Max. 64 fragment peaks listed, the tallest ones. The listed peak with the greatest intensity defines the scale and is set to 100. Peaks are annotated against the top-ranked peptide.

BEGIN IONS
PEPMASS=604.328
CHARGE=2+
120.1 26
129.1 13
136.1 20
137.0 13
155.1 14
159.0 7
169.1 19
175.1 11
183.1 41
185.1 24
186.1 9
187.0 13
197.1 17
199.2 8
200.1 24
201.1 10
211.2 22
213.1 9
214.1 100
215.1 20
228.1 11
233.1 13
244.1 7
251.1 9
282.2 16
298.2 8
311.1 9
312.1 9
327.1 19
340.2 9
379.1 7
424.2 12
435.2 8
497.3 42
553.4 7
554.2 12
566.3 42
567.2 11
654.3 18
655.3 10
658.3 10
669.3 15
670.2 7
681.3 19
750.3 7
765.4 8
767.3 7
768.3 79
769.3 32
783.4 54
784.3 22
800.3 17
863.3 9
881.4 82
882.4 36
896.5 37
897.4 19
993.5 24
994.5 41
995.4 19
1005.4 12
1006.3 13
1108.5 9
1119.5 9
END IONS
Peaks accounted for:
mz,ion
185.1,y1
197.1,b2-NH3
214.1,b2
298.2,y2
327.1,b3
435.2,y3
566.3,y4
567.2,y4 iso1
681.3,y5
750.3,y6-H2O
768.3,y6
769.3,y6 iso1
881.4,y7
882.4,y7 iso1
994.5,y8
995.4,y8 iso1
1005.4,b9-H2O
1108.5,y9
Possible peptides:
1. VNILSDMHLR[Label:13C(6)15N(4)] [very high]
Mods: a heavy SILAC label on R10
Formula: C45[13C]6H88N12[15N]4O15S
Calculated mass: 1206.6418 Da
Backbone bonds with an ion: 9 of 9
Protein match: RNA-binding protein FXR1 (FXR1, P51114)
Protein's organism: Homo sapiens
Observed mass: 1206.641 Da
Stretches of unproven order: none

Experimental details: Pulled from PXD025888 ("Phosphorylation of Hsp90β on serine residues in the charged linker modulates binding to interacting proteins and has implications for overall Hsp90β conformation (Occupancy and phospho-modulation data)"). The origin of the sample is Homo sapiens. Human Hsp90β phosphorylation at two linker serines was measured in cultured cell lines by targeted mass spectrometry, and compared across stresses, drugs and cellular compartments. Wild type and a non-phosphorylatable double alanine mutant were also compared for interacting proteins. Data acquired on Orbitrap Fusion. Fragment tolerance: 0.5 m/z.